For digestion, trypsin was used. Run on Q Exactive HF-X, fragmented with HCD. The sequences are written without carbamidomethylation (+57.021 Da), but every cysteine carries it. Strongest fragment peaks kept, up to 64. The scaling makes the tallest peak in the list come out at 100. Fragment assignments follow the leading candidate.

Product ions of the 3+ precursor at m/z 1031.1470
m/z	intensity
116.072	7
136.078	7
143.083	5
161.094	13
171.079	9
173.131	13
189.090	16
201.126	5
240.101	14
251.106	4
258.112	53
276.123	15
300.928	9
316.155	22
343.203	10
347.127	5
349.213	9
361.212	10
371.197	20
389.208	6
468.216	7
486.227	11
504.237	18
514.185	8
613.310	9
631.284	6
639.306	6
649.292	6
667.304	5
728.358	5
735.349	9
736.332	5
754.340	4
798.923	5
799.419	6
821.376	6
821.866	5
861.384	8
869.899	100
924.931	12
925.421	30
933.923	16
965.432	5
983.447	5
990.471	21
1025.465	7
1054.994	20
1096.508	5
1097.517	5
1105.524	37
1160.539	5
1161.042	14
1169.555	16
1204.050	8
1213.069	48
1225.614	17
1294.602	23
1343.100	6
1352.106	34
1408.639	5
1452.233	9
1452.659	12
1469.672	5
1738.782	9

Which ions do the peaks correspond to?
y3 349.213
y6 728.358
y10 1225.614
y10²⁺ 613.310
y12 1469.672
y12²⁺ 735.349
y14²⁺ 821.376
y15 1738.782
y15²⁺ 869.899
y16²⁺ 933.923
y17²⁺ 990.471
y18²⁺ 1054.994
y19²⁺ 1105.524
y20²⁺ 1169.555
y21²⁺ 1213.069
y22²⁺ 1294.602
y23²⁺ 1352.106
y24²⁺ 1408.639
b2 189.090
b3 276.123
b4 389.208
b5 504.237
b6 667.304
b7 754.340
b9 983.447
y2-NH3²⁺ 116.072
y12-NH3 1452.659
y15-NH3²⁺ 861.384
y16-H2O²⁺ 924.931
y16-NH3²⁺ 925.421
y19-H2O²⁺ 1096.508
y20-H2O²⁺ 1160.539
y20-NH3²⁺ 1161.042
y21-H2O²⁺ 1204.050
y23-H2O²⁺ 1343.100
b2-H2O 171.079
b3-H2O 258.112
b4-H2O 371.197
b5-H2O 486.227
b6-H2O 649.292
b7-H2O 736.332
b9-H2O 965.432
a2 161.094
a4 361.212
a6 639.306
parent-NH3³⁺ 1025.465
internal-SI-CO 173.131
internal-SI 201.126
internal-YS 251.106
internal-SID 316.155
internal-PGDED 514.185
immonium Y 136.078

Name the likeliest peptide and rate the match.
STSIDYSQTEIQPGDEDHRGFSYETTK (99%)

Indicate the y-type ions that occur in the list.
y3, y6, y10, y12, y14, y15, y16, y17, y18, y19, y20, y21, y22, y23 and y24.

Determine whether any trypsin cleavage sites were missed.
1 missed: after R19.

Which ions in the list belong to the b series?
b2, b3, b4, b5, b6, b7 and b9.